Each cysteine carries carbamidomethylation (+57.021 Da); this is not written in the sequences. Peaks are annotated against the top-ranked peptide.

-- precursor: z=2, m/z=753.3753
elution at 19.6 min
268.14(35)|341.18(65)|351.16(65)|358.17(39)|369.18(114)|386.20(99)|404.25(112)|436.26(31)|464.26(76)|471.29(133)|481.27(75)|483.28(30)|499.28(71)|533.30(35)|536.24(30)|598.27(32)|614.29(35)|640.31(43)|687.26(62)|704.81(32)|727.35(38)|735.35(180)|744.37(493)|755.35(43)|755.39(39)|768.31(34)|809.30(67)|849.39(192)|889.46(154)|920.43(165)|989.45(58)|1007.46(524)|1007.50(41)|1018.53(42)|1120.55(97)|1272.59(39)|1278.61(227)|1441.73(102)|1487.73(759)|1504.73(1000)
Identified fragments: b4-NH3 (369.18), b4 (386.20), y4 (404.25), a5 (471.29), b5 (499.28), y5 (533.30), y7 (735.35), precursor-H2O^2+ (744.37), y8 (849.39), y9 (920.43), y10-H2O (989.45), y10 (1007.46), y11 (1120.55), y13 (1278.61)
Top candidate: QVGTISANSDETVGK, 99%
Modified residues: none
Molecular formula: C61H104N18O26
Monoisotopic mass: 1504.7369 Da
Intensity explained: 45%
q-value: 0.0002
From protein: Chaperonin GroEL (groEL, P0A6F7)
Position in protein: 146-160
Protein's organism: Escherichia coli
Measured neutral mass: 1504.736 Da
Cleavage: one end was not made by the enzyme
Order taken from the database: Q1-V2, G3-T4, S9-D10, T12-K15

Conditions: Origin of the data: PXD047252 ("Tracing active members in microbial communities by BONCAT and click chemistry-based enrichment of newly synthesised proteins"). Organisms in this study: Saccharomyces cerevisiae and Escherichia coli str. K-12 substr. W3110. Conditions of this sample: extract: newly synthesised protein eluate (amino acid-blocked streptavidin beads). The protease used was trypsin. Measured on Bruker Daltonics timsTOF series.